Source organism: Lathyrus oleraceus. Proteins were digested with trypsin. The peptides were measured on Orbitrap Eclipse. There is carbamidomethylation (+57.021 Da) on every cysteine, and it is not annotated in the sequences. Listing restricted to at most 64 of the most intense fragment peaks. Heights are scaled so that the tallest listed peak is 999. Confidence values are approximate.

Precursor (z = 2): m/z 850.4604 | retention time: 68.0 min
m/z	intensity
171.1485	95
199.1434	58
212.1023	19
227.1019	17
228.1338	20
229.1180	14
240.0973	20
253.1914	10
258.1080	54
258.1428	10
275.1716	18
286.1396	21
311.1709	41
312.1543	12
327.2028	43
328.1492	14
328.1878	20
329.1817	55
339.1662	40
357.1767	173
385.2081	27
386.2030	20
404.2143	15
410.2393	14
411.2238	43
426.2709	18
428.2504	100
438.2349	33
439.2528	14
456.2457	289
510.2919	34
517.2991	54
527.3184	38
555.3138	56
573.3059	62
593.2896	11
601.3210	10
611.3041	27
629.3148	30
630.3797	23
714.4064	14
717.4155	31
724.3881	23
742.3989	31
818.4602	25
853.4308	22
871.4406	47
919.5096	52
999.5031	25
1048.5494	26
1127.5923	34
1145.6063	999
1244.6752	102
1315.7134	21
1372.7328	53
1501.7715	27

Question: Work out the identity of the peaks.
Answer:
171.1485 → a(2)
199.1434 → b(2)
227.1019 → int(PE)
228.1338 → int(GAV)
229.1180 → int(VE)
240.0973 → int(EQ-H2O)
258.1080 → int(EQ)
258.1428 → y(2)-NH3
275.1716 → y(2)
286.1396 → int(VEG)
328.1492 → int(PET)
328.1878 → b(3)
357.1767 → int(VEGA)
385.2081 → b(4)
386.2030 → y(3)-H2O
404.2143 → y(3)
428.2504 → a(5)
438.2349 → b(5)-H2O
456.2457 → b(5)
517.2991 → y(4)
527.3184 → a(6)
555.3138 → b(6)
573.3059 → y(10)²⁺
629.3148 → int(PETTSL)
630.3797 → y(5)
717.4155 → y(6)
818.4602 → y(7)
919.5096 → y(8)
1048.5494 → y(9)
1127.5923 → y(10)-H2O
1145.6063 → y(10)
1244.6752 → y(11)
1315.7134 → y(12)
1372.7328 → y(13)
1501.7715 → y(14)

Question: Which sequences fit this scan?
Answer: {"VVEGAVPETTSLLEQK": "99%"}

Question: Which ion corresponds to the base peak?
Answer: The peak at m/z 1145.6063 is assigned to y(10), which represents the last 10 residues (PETTSLLEQK), charge 1+.

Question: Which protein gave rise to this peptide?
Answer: Aldehyde dehydrogenase (KIW84_071226, A0A9D4ZSW1, Pisum sativum), residues 234 to 249.

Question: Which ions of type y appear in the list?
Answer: y2, y3, y4, y5, y6, y7, y8, y9, y10, y11, y12, y13 and y14.